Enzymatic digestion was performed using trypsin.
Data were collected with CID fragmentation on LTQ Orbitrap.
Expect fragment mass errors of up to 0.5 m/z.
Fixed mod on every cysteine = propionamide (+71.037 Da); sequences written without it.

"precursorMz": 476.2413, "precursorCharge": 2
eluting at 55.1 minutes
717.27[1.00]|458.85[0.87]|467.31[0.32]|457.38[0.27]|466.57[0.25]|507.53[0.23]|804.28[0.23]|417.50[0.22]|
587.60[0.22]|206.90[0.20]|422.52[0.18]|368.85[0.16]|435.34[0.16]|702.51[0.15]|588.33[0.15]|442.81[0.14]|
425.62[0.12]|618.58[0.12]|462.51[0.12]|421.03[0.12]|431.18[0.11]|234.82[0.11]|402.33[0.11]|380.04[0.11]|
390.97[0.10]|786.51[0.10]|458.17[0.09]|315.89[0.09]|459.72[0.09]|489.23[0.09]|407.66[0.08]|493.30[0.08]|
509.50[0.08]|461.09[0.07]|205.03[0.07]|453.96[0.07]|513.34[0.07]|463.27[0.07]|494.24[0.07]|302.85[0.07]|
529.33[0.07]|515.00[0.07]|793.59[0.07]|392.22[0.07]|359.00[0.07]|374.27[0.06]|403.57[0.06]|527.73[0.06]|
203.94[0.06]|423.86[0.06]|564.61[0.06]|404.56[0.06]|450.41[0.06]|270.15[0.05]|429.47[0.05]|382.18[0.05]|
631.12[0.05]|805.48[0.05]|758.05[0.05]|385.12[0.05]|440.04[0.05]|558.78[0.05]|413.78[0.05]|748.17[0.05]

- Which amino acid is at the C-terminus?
  Lysine, i.e. K.

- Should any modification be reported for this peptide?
  No modifications to list.

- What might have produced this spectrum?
  FSVEDAVGK [99%]

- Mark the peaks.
  * 203.94 = y2
* 206.90 = a2
* 234.82 = b2
* 374.27 = y4
* 467.31 = parent-H2O^2
* 489.23 = y5
* 631.12 = b6-H2O
* 717.27 = y7
* 748.17 = b7
* 804.28 = y8
* 805.48 = y8 isotope

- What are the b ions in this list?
  b2 and b7.

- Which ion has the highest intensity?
  m/z 717.27: y7, the last 7 residues (VEDAVGK), charge 1+.

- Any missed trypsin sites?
  The peptide contains none.